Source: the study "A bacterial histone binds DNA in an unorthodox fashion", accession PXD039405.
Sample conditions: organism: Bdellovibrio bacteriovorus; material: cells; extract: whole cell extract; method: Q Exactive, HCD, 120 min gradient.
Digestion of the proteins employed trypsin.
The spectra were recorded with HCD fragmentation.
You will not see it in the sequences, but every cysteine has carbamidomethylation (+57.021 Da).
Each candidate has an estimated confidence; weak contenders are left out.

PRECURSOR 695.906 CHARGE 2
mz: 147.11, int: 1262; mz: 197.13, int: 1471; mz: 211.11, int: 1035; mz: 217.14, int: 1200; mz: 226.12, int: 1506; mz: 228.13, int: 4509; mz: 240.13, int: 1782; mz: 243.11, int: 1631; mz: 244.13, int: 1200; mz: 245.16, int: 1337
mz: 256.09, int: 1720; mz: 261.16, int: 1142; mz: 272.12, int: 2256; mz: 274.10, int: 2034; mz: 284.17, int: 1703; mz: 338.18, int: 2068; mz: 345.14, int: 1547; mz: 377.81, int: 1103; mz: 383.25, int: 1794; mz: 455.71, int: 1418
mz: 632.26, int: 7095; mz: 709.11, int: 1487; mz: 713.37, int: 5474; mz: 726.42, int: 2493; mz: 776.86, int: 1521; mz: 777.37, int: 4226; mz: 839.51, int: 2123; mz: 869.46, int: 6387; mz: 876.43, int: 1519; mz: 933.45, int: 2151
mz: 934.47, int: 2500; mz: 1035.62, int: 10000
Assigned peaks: 147.11 y1; 211.11 b2-NH3; 228.13 b2; 284.17 y2; 338.18 b3-H2O; 383.25 y3; 726.42 y6; 839.51 y7; 1035.62 y9
Peptide: LNQPVIITEVHK
Assignment confidence: high
Monoisotopic mass: 1389.7980 Da; Explained intensity: 33%; Bonds covered: 7 of 11; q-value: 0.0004; Source protein: Uncharacterized protein (B9G79_06790, A0A1Z3N781); Protein's organism: Bdellovibrio bacteriovorus; Order not shown by the fragments: L1-N2, P4-V5, I7-E9